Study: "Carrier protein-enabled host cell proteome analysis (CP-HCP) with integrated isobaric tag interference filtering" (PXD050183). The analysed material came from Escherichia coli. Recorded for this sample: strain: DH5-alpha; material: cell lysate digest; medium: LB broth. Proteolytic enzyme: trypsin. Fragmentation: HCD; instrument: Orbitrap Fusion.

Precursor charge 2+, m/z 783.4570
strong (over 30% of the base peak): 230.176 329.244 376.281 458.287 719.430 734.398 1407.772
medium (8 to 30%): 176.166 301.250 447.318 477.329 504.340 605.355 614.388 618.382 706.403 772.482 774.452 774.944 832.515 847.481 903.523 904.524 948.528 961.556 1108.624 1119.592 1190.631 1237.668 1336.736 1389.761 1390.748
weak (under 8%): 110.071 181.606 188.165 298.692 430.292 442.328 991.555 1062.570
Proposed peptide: [TMT6plex]-VEFEITNGAK[TMT6plex] (0.99)
Mods: a TMT 6/10/11-plex tag on the N-terminus and a TMT 6/10/11-plex tag on K10 | Chemical formula: C65[13C]8H118N14[15N]2O21 | Calculated monoisotopic mass: 1564.8867 Da | Precursor error: +8.2 ppm | Matched intensity: 58% | Bonds covered: 9 of 9 | Species: Escherichia coli | Order taken from the database: none
Peaks accounted for: [(301.250, "a1"), (329.244, "b1"), (376.281, "y1"), (430.292, "a2"), (447.318, "y2"), (458.287, "b2"), (504.340, "y3"), (605.355, "b3"), (618.382, "y4"), (706.403, "a4"), (719.430, "y5"), (734.398, "b4"), (774.452, "p-H2O 2+"), (774.944, "p-NH3 2+"), (832.515, "y6"), (847.481, "b5"), (948.528, "b6"), (961.556, "y7"), (1062.570, "b7"), (1108.624, "y8"), (1119.592, "b8"), (1190.631, "b9"), (1237.668, "y9")]